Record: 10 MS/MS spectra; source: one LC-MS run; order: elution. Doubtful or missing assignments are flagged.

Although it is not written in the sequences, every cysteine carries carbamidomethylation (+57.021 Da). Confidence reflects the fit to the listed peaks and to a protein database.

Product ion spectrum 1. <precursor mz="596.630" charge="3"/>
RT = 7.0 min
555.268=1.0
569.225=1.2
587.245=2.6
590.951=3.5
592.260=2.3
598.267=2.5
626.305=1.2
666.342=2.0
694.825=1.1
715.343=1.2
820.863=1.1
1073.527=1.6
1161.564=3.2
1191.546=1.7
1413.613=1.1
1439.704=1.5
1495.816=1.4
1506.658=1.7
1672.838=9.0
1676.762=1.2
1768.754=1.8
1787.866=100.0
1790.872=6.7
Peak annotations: 587.245 (y(5)), 715.343 (y(6) +K), 694.825 (y(12)^2+), 1672.838 (y(14) +KR), 1073.527 (b(9)), 569.225 (y(5)-18), 590.951 (p-17^3+), 1787.866 (p)
Best hit: DKRPEGYNLKEED(-18.01)GR 20% or DKRPEGYNLKEE(-18.01)DGR 10% or DKRPEGYNLKE(-18.01)EDGR 10%
Measured neutral mass: 1786.868 Da

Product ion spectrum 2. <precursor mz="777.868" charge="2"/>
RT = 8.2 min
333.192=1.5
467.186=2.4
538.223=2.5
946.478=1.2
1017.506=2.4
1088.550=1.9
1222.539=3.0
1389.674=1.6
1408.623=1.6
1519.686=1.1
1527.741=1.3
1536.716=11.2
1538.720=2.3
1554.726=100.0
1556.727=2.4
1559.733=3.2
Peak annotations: 333.192 (y(2) +WK), 946.478 (y(7)), 1017.506 (y(8) +A), 1088.550 (y(9) +A), 1389.674 (y(12) +TEA), 467.186 (b(4)), 538.223 (b(5) +A), 1222.539 (b(11)), 1408.623 (b(12) +W), 1554.726 (p)
Best hit: (+27.99)-HTEAAAAQREEWK 40%
Measured neutral mass: 1553.721 Da

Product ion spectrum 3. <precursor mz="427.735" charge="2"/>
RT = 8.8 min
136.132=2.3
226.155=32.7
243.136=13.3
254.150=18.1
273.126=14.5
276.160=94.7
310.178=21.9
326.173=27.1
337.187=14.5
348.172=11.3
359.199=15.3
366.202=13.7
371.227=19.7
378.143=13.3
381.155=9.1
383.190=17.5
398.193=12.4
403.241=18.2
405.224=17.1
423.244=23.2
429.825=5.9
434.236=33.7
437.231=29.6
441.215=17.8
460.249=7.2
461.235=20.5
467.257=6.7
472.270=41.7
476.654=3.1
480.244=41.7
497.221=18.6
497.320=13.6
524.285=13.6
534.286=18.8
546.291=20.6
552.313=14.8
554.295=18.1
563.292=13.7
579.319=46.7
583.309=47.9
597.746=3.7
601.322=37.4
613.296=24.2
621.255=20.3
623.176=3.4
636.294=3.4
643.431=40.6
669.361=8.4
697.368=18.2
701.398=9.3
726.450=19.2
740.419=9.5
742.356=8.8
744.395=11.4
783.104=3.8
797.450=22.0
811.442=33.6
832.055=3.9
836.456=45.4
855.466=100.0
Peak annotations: 276.160 (y(2) +EK), 472.270 (y(4) +PV), 601.322 (y(5) +E), 797.450 (y(7) +T(-18.01)L), 254.150 (b(3) +GT(-18.01)L), 383.190 (b(4) +E), 480.244 (b(5) +P), 579.319 (b(6) +V), 583.309 (y(5)-18), 697.368 (y(6)-17), 226.155 (a(3)), 326.173 (internal T(-18.01)LE)
Best hit: GT(-18.01)LEPVEK 85%
Chemical formula: C38H63N9O13; Theoretical neutral mass: 853.4545 Da; Measured neutral mass: 853.455 Da

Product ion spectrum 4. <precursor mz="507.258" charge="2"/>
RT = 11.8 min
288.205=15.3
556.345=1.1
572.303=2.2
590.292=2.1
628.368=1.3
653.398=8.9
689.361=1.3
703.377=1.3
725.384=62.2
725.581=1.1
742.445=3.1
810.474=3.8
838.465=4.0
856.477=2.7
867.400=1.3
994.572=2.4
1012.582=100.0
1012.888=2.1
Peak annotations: 572.303 (y(5)), 867.400 (b(7))
Best hit: (+27.99)-IYHPNVDK 35%
Measured neutral mass: 1012.501 Da

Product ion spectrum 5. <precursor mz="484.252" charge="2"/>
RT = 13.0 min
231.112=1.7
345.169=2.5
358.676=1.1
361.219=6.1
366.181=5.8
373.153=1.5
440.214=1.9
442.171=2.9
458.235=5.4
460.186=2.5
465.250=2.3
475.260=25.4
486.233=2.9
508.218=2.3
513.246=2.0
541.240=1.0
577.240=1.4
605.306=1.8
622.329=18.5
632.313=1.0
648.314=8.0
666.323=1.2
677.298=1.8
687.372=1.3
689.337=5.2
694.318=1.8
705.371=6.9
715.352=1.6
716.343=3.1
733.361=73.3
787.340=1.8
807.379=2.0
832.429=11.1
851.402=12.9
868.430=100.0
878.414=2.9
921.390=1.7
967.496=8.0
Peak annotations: 361.219 (y(3) +SVR), 475.260 (y(4) +N), 622.329 (y(5) +F), 705.371 (y(6) +T(-18.01)), 868.430 (y(7) +Y), 694.318 (b(6)), 458.235 (y(4)-17), 605.306 (y(5)-17), 851.402 (y(7)-17), 677.298 (b(6)-17), 666.323 (a(6)), 967.496 (p), 231.112 (internal T(-18.01)F), 508.218 (internal YT(-18.01)FN)
Best hit: VYT(-18.01)FNSVR 90%
Chemical formula: C45H66N12O12; Theoretical neutral mass: 966.4923 Da; Measured neutral mass: 966.489 Da

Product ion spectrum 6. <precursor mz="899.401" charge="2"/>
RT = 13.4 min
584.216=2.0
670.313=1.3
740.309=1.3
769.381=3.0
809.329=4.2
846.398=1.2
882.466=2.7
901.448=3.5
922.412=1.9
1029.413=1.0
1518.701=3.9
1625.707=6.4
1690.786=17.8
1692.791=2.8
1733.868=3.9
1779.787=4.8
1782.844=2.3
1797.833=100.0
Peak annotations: 1029.413 (y(8)), 1625.707 (y(14)), 670.313 (b(7)), 769.381 (b(8) +V), 882.466 (b(9) +L)
Best hit: TAGPQSQVLCGVM(+31.99)M(+15.99)DR 35%
Measured neutral mass: 1796.787 Da

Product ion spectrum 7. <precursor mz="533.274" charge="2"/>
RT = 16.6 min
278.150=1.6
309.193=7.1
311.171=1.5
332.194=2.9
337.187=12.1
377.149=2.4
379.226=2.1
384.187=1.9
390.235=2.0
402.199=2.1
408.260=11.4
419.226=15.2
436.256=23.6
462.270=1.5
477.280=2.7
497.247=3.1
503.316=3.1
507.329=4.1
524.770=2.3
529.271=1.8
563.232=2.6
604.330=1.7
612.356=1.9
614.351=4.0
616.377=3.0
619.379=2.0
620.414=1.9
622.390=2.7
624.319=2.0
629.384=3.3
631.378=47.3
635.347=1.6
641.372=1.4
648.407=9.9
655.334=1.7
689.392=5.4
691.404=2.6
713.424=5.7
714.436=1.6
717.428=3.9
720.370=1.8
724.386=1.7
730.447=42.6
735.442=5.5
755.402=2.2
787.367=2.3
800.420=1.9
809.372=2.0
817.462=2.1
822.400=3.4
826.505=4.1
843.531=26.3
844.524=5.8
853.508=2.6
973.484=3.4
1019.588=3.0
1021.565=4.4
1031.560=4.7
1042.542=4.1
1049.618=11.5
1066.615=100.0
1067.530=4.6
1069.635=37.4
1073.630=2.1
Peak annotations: 390.235 (y(3) +KDK), 503.316 (y(4) +L), 689.392 (y(5) +W), 817.462 (y(6) +Q), 377.149 (b(3) +(+27.99)-GYQ), 563.232 (b(4) +W), 800.420 (y(6)-17), 787.367 (b(6)-17)
Best hit: (+27.99)-GYQWLKDK 30%
Measured neutral mass: 1064.533 Da

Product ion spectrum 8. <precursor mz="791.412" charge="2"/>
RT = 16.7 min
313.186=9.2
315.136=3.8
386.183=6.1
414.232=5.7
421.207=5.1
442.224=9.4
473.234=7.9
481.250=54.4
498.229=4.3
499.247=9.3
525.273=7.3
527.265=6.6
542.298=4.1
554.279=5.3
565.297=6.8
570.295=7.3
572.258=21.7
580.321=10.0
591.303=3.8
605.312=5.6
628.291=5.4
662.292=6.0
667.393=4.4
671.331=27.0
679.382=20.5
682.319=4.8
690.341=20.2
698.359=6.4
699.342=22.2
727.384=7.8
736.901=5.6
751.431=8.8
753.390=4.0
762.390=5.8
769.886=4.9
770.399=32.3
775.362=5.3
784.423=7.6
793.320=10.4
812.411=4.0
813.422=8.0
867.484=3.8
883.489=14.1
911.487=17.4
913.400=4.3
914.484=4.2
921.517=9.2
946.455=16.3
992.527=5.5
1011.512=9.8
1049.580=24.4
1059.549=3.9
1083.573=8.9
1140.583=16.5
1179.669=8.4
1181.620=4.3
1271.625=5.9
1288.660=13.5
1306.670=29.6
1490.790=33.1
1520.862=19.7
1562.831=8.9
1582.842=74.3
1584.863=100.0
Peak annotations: 572.258 (y(5)), 671.331 (y(6) +V), 770.399 (y(7) +V), 883.489 (y(8) +I), 1083.573 (y(10) +AE), 1140.583 (y(11) +G), 313.186 (b(3) +ALQ), 442.224 (b(4) +E), 499.247 (b(5) +G), 570.295 (b(6) +A), 699.342 (b(7) +E), 812.411 (b(8) +I), 911.487 (b(9) +V), 690.341 (y(13)-18^2+), 481.250 (b(5)-18), 992.527 (b(10)-18), 414.232 (a(4)), 542.298 (a(6)), 784.423 (a(8))
Best hit: ALQEGAEIVVCT(-18.01)PGR 80%
Measured neutral mass: 1580.809 Da

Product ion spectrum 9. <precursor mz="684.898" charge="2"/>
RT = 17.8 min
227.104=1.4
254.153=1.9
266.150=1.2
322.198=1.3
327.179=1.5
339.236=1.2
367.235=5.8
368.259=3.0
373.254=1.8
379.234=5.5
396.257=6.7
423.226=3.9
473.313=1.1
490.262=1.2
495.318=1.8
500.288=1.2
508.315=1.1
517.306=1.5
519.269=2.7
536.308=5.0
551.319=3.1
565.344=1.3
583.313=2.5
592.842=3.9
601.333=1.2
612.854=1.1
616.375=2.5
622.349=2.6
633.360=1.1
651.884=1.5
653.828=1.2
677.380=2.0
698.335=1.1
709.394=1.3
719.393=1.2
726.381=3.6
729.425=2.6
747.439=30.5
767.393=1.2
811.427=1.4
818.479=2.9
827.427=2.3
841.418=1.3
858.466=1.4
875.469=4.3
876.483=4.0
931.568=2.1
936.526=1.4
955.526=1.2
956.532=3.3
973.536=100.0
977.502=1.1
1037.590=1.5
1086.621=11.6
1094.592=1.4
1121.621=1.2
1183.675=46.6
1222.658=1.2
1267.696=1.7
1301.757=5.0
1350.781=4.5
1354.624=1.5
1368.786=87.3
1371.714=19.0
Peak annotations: 551.319 (y(4)), 747.439 (y(6) +PV), 876.483 (y(7) +E), 973.536 (y(8) +P), 1086.621 (y(9) +L), 1183.675 (y(10) +P), 396.257 (b(4)), 622.349 (b(6) +PE), 818.479 (b(8) +PV), 931.568 (b(9) +L), 633.360 (y(5)-17), 729.425 (y(6)-18), 858.466 (y(7)-18), 955.526 (y(8)-18), 266.150 (b(3)-17), 379.234 (b(4)-17), 1368.786 (p), 227.104 (internal PE), 423.226 (internal PEPV), 500.288 (internal PVLW(+3.99)), 536.308 (internal PEPVL), 601.333 (internal PVLW(+3.99)T), 726.381 (internal PEPVLW(+3.99))
Best hit: GKPLPEPVLW(+3.99)TK 90%
Chemical formula: C65H105N15O17; Theoretical neutral mass: 1367.7813 Da; From protein: Cell adhesion molecule 2 (Cadm2, Q8BLQ9); Measured neutral mass: 1367.781 Da

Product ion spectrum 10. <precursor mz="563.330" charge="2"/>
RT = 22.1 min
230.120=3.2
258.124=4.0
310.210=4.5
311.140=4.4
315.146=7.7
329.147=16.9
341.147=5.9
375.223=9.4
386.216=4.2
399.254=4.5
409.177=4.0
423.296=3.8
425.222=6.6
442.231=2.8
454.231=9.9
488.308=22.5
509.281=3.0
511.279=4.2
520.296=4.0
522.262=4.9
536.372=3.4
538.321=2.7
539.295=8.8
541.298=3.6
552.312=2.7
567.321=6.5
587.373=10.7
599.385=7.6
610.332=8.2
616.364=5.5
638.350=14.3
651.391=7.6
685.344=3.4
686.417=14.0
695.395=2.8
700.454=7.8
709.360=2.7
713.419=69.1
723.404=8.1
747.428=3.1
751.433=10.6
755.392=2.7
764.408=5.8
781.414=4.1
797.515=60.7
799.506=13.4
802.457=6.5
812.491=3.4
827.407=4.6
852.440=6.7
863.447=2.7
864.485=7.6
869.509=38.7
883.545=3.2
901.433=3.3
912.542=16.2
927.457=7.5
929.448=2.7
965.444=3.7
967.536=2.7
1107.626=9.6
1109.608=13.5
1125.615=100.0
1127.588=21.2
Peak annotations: 375.223 (y(3) +LDK), 488.308 (y(4) +L), 587.373 (y(5) +V), 700.454 (y(6) +L), 797.515 (y(7) +P), 399.254 (y(7)^2+), 912.542 (y(8) +D), 329.147 (b(3) +(+27.99)-GKD), 638.350 (b(6) +PLV), 751.433 (b(7) +L), 311.140 (b(3)-18), 409.177 (b(4)-17), 522.262 (b(5)-17), 310.210 (internal PLV), 423.296 (internal PLVL)
Best hit: (+27.99)-GKDPLVLLDK 80%
Measured neutral mass: 1124.645 Da

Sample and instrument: Sample from Mus musculus. Sample conditions: extract: BONCAT-labelled protein enrichment (DBCO beads). Digestion protease: trypsin. These spectra were measured on timsTOF Pro.